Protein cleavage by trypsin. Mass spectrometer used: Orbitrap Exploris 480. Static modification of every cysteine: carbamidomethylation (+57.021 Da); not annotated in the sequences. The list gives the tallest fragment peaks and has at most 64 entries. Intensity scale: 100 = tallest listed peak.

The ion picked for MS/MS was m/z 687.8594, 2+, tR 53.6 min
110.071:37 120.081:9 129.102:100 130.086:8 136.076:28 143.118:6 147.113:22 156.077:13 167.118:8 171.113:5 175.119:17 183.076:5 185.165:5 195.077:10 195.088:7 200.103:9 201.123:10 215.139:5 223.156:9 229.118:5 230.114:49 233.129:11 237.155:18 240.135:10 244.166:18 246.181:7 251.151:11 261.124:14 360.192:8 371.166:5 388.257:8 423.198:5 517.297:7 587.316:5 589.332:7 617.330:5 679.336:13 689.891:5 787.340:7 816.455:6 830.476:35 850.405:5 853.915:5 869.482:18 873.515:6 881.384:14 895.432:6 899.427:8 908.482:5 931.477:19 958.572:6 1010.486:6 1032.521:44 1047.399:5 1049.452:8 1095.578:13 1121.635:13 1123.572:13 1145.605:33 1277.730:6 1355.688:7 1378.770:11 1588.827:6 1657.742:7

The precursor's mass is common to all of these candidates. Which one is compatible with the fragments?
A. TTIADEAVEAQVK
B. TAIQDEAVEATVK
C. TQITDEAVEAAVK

Answer: C
Matched b and y ions by option: 2 for A, 2 for B and 9 for C.

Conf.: 99%
Annotation:
- 129.102: y1-H2O
- 230.114: b2
- 1032.521: y10
- 1145.605: y11
- 147.113: y1
- 931.477: y9
- 130.086: y1-NH3
- 388.257: y4
- 517.297: y5
- 246.181: y2
- 816.455: y8